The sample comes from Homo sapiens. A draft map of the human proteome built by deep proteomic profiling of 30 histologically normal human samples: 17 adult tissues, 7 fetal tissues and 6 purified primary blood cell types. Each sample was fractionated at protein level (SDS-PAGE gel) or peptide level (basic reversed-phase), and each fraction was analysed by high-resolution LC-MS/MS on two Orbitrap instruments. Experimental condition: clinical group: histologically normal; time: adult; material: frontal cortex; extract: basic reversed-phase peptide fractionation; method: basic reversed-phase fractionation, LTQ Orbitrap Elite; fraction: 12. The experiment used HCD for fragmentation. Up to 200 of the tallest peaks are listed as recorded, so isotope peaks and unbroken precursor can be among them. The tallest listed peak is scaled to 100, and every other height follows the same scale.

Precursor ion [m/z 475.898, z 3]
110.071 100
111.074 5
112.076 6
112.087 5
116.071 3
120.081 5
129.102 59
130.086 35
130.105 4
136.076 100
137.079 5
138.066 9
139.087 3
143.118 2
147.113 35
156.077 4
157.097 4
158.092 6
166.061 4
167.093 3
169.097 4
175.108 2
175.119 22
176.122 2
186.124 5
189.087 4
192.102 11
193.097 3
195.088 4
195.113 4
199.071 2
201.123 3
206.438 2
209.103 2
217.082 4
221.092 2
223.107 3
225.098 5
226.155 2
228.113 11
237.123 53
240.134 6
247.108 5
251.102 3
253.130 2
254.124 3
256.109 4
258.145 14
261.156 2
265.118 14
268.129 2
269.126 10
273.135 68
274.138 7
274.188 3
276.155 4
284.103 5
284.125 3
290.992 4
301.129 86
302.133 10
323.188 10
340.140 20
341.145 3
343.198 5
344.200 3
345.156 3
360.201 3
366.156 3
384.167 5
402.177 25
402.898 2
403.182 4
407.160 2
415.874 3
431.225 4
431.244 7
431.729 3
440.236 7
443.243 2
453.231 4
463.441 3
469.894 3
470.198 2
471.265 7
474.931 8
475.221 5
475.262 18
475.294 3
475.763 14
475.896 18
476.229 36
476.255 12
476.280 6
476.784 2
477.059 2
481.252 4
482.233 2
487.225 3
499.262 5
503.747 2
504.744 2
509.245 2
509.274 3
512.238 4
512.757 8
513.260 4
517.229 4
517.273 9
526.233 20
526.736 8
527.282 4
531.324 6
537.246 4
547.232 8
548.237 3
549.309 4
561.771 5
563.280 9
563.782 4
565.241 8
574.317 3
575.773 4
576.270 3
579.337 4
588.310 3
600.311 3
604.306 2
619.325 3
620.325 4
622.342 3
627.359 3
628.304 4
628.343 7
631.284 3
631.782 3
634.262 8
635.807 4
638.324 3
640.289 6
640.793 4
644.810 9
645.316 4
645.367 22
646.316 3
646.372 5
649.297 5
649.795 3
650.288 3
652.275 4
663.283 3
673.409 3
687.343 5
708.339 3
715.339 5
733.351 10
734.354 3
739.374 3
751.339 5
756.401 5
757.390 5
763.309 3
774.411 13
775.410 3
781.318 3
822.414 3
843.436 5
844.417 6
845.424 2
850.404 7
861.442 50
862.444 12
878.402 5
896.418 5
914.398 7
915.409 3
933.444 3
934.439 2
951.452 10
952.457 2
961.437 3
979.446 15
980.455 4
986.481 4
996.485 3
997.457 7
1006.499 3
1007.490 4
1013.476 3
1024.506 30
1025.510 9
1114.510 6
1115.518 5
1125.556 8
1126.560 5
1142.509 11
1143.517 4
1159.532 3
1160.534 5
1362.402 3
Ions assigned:
110.07: H immonium
111.07: H immonium 13C
112.09: R-NH3 immonium
129.10: y1-H2O
130.09: y1-NH3
130.11: y1-H2O 13C
136.08: Y immonium
137.08: Y immonium 13C
147.11: y1
189.09: SE-CO internal
199.07: SE-H2O internal
217.08: SE internal
223.11: YS-CO internal
237.12: YT-CO internal
247.11: YT-H2O internal
251.10: YS internal
258.15: y2-H2O
265.12: YT internal
273.14: a2
274.14: a2 13C
276.16: y2
301.13: b2
302.13: b2 13C
323.19: y5++
384.17: b3-H2O
402.18: b3
403.18: b3 13C
431.23: y7++
431.73: y7++ 13C
469.89: precursor-H2O+++
475.90: precursor+++
487.23: SENR internal
499.26: ENRV internal
503.75: y8-H2O++
512.76: y8++
513.26: y8++ 13C
517.23: b8-H2O++
526.23: b8++
526.74: b8++ 13C
531.32: y4
537.25: a4
547.23: b4-H2O
548.24: b4-H2O 13C
563.28: y9++
563.78: y9++ 13C
565.24: b4
575.77: b9++
576.27: b9++ 13C
627.36: y5-H2O
628.34: y5-NH3
631.28: b10-H2O++
631.78: b10-H2O++ 13C
634.26: b5-H2O
635.81: y10-H2O++
640.29: b10++
640.79: b10++ 13C
644.81: y10++
645.32: y10++ 13C
645.37: y5
646.37: y5 13C
652.28: b5
756.40: y6-H2O
757.39: y6-NH3
763.31: b6-H2O
774.41: y6
775.41: y6 13C
781.32: b6
843.44: y7-H2O
844.42: y7-NH3
845.42: y7-NH3 13C
861.44: y7
862.44: y7 13C
1006.50: y8-H2O
1024.51: y8
1025.51: y8 13C
1125.56: y9
1126.56: y9 13C
Ranking:
  HYTYSENRVEK (99%)
Modified residues: none | Theoretical neutral mass: 1424.6684 Da | Matched intensity: 63% | Protein: Parkinson disease protein 7 (PARK7, Q99497) | Residues: 138-148 | Taxon: Homo sapiens | Residues whose order the peaks leave open: none